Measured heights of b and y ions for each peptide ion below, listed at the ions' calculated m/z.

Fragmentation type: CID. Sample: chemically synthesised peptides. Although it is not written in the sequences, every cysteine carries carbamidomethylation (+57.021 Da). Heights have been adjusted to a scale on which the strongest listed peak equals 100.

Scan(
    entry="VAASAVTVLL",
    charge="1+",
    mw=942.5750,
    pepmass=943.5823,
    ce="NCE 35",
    masses=[329.182, 400.219, 445.302, 499.287, 544.370, 600.335, 615.408, 699.404, 702.440, 773.477, 812.488, 844.514],
    heights=[1, 5, 1, 11, 1, 19, 1, 79, 1, 1, 100, 1],
    annotation=["b4+", "b5+", "y4+", "b6+", "y5+", "b7+", "y6+", "b8+", "y7+", "y8+", "b9+", "y9+"]
)

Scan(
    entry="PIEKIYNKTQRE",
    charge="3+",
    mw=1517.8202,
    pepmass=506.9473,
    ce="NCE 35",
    masses=[148.060, 211.144, 267.138, 291.186, 304.162, 331.185, 340.187, 372.718, 388.206, 429.740, 432.220, 468.282, 469.738, 493.787, 526.280, 533.268, 544.311, 581.366, 590.328, 608.340, 654.849, 661.363, 711.391, 744.429, 775.406, 858.472, 938.469, 986.567, 1051.553],
    heights=[1, 12, 2, 1, 2, 3, 7, 1, 5, 1, 14, 6, 10, 25, 16, 42, 6, 10, 24, 1, 100, 9, 39, 3, 5, 3, 5, 1, 2],
    annotation=["y1+", "b2+", "y4++", "b5++", "y2+", "y5++", "b3+", "b6++", "y6++", "b7++", "y3+", "b4+", "y7++", "b8++", "y8++", "y4+", "b9++", "b5+", "y9++", "b10++", "y10++", "y5+", "y11++", "b6+", "y6+", "b7+", "y7+", "b8+", "y8+"]
)

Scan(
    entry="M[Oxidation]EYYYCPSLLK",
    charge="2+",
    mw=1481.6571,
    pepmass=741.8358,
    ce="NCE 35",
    masses=[260.197, 277.085, 279.186, 359.202, 373.281, 440.149, 460.313, 522.265, 557.366, 603.212, 668.318, 717.396, 766.275, 880.460, 926.306, 1023.359, 1043.523, 1110.391, 1206.586, 1223.475, 1335.629, 1336.559],
    heights=[6, 11, 1, 1, 3, 39, 3, 2, 100, 23, 1, 46, 15, 57, 49, 1, 67, 4, 56, 9, 3, 13],
    annotation=["y2+", "b2+", "y5++", "y6++", "y3+", "b3+", "y4+", "y8++", "y5+", "b4+", "y10++", "y6+", "b5+", "y7+", "b6+", "b7+", "y8+", "b8+", "y9+", "b9+", "y10+", "b10+"]
)

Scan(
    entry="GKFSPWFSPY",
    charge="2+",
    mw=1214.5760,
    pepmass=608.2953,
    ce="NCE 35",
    masses=[182.081, 186.124, 259.142, 279.134, 333.192, 352.182, 366.166, 420.224, 425.716, 469.232, 513.234, 517.277, 517.758, 579.785, 699.314, 703.356, 796.366, 850.425, 883.398, 937.457, 1030.467, 1034.509],
    heights=[2, 4, 1, 67, 3, 1, 64, 62, 1, 1, 9, 11, 11, 13, 7, 21, 83, 100, 8, 84, 21, 1],
    annotation=["y1+", "b2+", "b5++", "y2+", "b3+", "b6++", "y3+", "b4+", "b7++", "b8++", "y4+", "b5+", "b9++", "y9++", "y5+", "b6+", "y6+", "b7+", "y7+", "b8+", "y8+", "b9+"]
)

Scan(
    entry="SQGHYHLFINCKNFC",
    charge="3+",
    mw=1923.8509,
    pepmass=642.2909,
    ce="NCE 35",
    masses=[179.048, 216.098, 273.119, 287.124, 326.117, 355.654, 364.646, 410.178, 412.196, 421.668, 440.160, 478.210, 485.730, 542.272, 551.744, 568.255, 573.242, 599.294, 608.286, 676.816, 679.309, 710.300, 728.285, 743.356, 758.347, 800.378, 823.385, 826.877, 842.328, 855.387, 873.912, 955.412, 970.453, 1083.537, 1102.481, 1197.580, 1215.565, 1352.624, 1357.611, 1485.706, 1515.687, 1599.749],
    heights=[1, 5, 2, 1, 8, 5, 2, 3, 27, 6, 2, 8, 91, 40, 7, 16, 7, 29, 14, 2, 6, 20, 19, 9, 10, 21, 16, 7, 59, 73, 100, 31, 14, 9, 11, 2, 2, 1, 1, 1, 1, 1],
    annotation=["y1+", "b2+", "b3+", "b5++", "y2+", "b6++", "y5++", "b4+", "b7++", "y6++", "y3+", "y7++", "b8++", "b9++", "y8++", "y4+", "b5+", "b10++", "y9++", "y10++", "b11++", "b6+", "y5+", "b12++", "y11++", "b13++", "b7+", "y12++", "y6+", "y13++", "b14++", "y7+", "b8+", "b9+", "y8+", "b10+", "y9+", "y10+", "b11+", "b12+", "y11+", "b13+"]
)

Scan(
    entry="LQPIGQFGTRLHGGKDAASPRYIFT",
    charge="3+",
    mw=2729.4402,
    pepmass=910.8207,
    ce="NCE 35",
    masses=[267.134, 339.203, 350.195, 380.218, 442.237, 452.287, 509.308, 513.274, 543.281, 570.788, 606.348, 637.367, 663.346, 674.878, 691.857, 699.382, 703.389, 731.899, 760.386, 784.435, 795.947, 796.435, 816.928, 841.457, 853.460, 883.467, 888.979, 924.497, 942.504, 945.503, 954.504, 974.013, 1016.540, 1025.542, 1047.548, 1094.590, 1098.605, 1140.088, 1140.568, 1196.630, 1211.690, 1232.664, 1245.156, 1268.663, 1306.198, 1325.685, 1348.748, 1382.706, 1405.770, 1462.791, 1519.765, 1632.849, 1776.950],
    heights=[1, 1, 1, 1, 1, 1, 1, 1, 1, 1, 1, 1, 1, 1, 3, 1, 2, 1, 5, 1, 7, 7, 2, 1, 8, 5, 5, 1, 1, 1, 3, 5, 1, 8, 6, 1, 1, 21, 21, 3, 1, 2, 100, 1, 1, 1, 1, 3, 1, 1, 1, 1, 1],
    annotation=["y2+", "b3+", "y5++", "y3+", "y7++", "b4+", "b5+", "y9++", "y4+", "y10++", "b11++", "b6+", "y12++", "b12++", "y13++", "y5+", "b13++", "b14++", "y14++", "b7+", "b15++", "y6+", "y15++", "b8+", "b16++", "y7+", "b17++", "b18++", "b9+", "y17++", "y8+", "y18++", "b20++", "y9+", "y19++", "b21++", "b10+", "y21++", "y10+", "y22++", "b11+", "b23++", "y23++", "y11+", "b24++", "y12+", "b12+", "y13+", "b13+", "b14+", "y14+", "y15+", "b17+"]
)

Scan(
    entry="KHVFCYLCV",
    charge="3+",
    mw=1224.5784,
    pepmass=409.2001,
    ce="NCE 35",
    masses=[118.086, 183.118, 266.161, 278.117, 365.230, 391.201, 418.200, 474.742, 512.298, 549.249, 554.757, 672.329, 714.295, 835.392, 948.476],
    heights=[2, 1, 1, 4, 2, 40, 1, 22, 1, 4, 100, 1, 1, 1, 1],
    annotation=["y1+", "b3++", "b2+", "y2+", "b3+", "y3+", "b6++", "b7++", "b4+", "y8++", "b8++", "b5+", "y5+", "b6+", "b7+"]
)

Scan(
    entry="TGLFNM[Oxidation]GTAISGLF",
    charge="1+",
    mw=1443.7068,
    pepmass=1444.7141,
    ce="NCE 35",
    masses=[533.272, 536.308, 607.345, 680.307, 708.393, 737.329, 765.414, 838.376, 909.413, 912.450, 1022.498, 1026.492, 1109.530, 1166.551, 1173.561, 1279.635, 1286.645, 1343.666],
    heights=[1, 1, 2, 5, 1, 1, 2, 7, 12, 10, 60, 16, 18, 15, 11, 100, 5, 2],
    annotation=["b5+", "y5+", "y6+", "b6+", "y7+", "b7+", "y8+", "b8+", "b9+", "y9+", "b10+", "y10+", "b11+", "b12+", "y11+", "b13+", "y12+", "y13+"]
)

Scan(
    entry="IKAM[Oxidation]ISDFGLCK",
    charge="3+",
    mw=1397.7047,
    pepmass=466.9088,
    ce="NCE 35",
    masses=[147.113, 154.075, 157.115, 210.617, 230.633, 239.128, 242.186, 287.175, 307.143, 312.662, 330.691, 370.176, 388.205, 413.692, 420.228, 460.259, 461.739, 470.234, 477.249, 490.250, 543.752, 546.792, 573.343, 579.270, 624.317, 626.807, 643.318, 660.375, 739.344, 775.402, 826.376, 922.470, 939.460, 979.492, 1086.496, 1092.576, 1157.533],
    heights=[2, 1, 1, 1, 1, 4, 9, 9, 13, 43, 35, 9, 37, 10, 22, 20, 1, 1, 100, 9, 2, 2, 15, 24, 41, 9, 21, 9, 48, 31, 11, 2, 1, 1, 1, 1, 1],
    annotation=["y1+", "y2++", "b3++", "y3++", "b4++", "y4++", "b2+", "b5++", "y2+", "y5++", "b6++", "y6++", "b7++", "y7++", "y3+", "b4+", "b8++", "y8++", "y4+", "b9++", "y9++", "b10++", "b5+", "y10++", "y5+", "b11++", "y11++", "b6+", "y6+", "b7+", "y7+", "b8+", "y8+", "b9+", "y9+", "b10+", "y10+"]
)

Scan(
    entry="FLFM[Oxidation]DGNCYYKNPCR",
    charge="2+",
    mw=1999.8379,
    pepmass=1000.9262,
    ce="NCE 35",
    masses=[408.228, 432.202, 500.737, 546.245, 555.264, 637.774, 666.285, 670.291, 674.340, 723.798, 728.307, 785.329, 797.316, 837.404, 841.355, 870.850, 913.870, 1160.498, 1164.449, 1274.541, 1327.512, 1331.562, 1446.589, 1455.607, 1569.650, 1593.624, 1826.734],
    heights=[7, 60, 4, 52, 13, 3, 19, 19, 26, 9, 2, 5, 8, 25, 4, 40, 2, 16, 2, 7, 7, 100, 17, 14, 26, 3, 2],
    annotation=["b3+", "y3+", "y7++", "y4+", "b4+", "y9++", "y10++", "b5+", "y5+", "y11++", "b11++", "b12++", "y12++", "y6+", "b7+", "y13++", "b14++", "y8+", "b9+", "y9+", "b10+", "y10+", "y11+", "b11+", "b12+", "y12+", "b14+"]
)

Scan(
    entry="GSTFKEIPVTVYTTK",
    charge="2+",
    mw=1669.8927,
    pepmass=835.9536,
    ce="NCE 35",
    masses=[246.108, 248.160, 349.208, 382.203, 393.177, 406.232, 480.263, 511.300, 512.271, 521.272, 530.787, 580.322, 611.340, 639.869, 650.314, 712.377, 712.388, 713.403, 762.901, 763.398, 807.443, 811.456, 860.451, 908.509, 959.520, 1021.593, 1060.567, 1150.635, 1159.636, 1278.730, 1322.699, 1423.747, 1425.799, 1524.794, 1526.846],
    heights=[1, 2, 4, 1, 2, 1, 3, 2, 17, 10, 2, 3, 8, 11, 17, 13, 13, 18, 11, 57, 15, 5, 2, 100, 6, 29, 7, 52, 20, 12, 8, 4, 3, 5, 1],
    annotation=["b3+", "y2+", "y3+", "b7++", "b4+", "y7++", "b9++", "y9++", "y4+", "b5+", "b10++", "b11++", "y5+", "y11++", "b6+", "b13++", "y6+", "y12++", "b14++", "b7+", "y14++", "y7+", "b8+", "y8+", "b9+", "y9+", "b10+", "y10+", "b11+", "y11+", "b12+", "b13+", "y12+", "b14+", "y13+"]
)

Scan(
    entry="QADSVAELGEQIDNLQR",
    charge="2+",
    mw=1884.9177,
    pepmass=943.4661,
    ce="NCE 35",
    masses=[303.178, 315.130, 402.162, 416.262, 501.230, 530.305, 572.267, 593.315, 645.331, 693.355, 701.310, 742.889, 758.416, 786.405, 814.394, 843.918, 871.416, 879.437, 886.474, 1000.458, 1015.517, 1072.538, 1128.517, 1185.622, 1241.601, 1314.665, 1356.628, 1385.702, 1470.671, 1484.770, 1571.802, 1583.755, 1686.829, 1711.813],
    heights=[5, 2, 1, 8, 5, 22, 4, 1, 40, 2, 9, 3, 23, 2, 19, 1, 7, 2, 25, 8, 18, 100, 8, 45, 15, 25, 9, 37, 6, 3, 5, 8, 2, 8],
    annotation=["y2+", "b3+", "b4+", "y3+", "b5+", "y4+", "b6+", "y10++", "y5+", "y12++", "b7+", "y13++", "y6+", "y14++", "b8+", "y15++", "b9+", "y16++", "y7+", "b10+", "y8+", "y9+", "b11+", "y10+", "b12+", "y11+", "b13+", "y12+", "b14+", "y13+", "y14+", "b15+", "y15+", "b16+"]
)